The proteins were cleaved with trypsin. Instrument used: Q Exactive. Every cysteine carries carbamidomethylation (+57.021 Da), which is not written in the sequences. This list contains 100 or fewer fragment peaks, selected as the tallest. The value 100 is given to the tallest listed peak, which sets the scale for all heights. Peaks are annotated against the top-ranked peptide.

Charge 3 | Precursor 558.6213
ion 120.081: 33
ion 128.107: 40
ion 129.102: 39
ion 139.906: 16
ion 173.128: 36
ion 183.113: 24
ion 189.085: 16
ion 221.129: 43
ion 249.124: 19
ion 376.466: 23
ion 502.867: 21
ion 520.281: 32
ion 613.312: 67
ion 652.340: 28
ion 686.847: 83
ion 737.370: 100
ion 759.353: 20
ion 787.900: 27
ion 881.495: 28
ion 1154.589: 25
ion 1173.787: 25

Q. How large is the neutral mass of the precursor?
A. 1672.842 Da. Working: subtract the proton mass 1.00728 from the m/z, then multiply by 3.

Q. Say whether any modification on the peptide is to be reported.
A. No, none to report.

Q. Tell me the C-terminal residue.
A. Lysine, K.

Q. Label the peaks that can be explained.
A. 652.340 -> y5 | 881.495 -> y7 | 1154.589 -> y10 | 613.312 -> y11 2+ | 686.847 -> y12 2+ | 737.370 -> y13 2+ | 787.900 -> y14 2+ | 520.281 -> b5 | 129.102 -> y1-H2O | 183.113 -> b2-H2O | 173.128 -> a2 | 221.129 -> int TF-CO | 249.124 -> int TF | 120.081 -> Imm-F

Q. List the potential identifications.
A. {"VTTFADGTTKEGRYK": "99%"}

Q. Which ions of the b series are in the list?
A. b5.

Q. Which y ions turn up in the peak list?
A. y5, y7, y10, y11, y12, y13 and y14.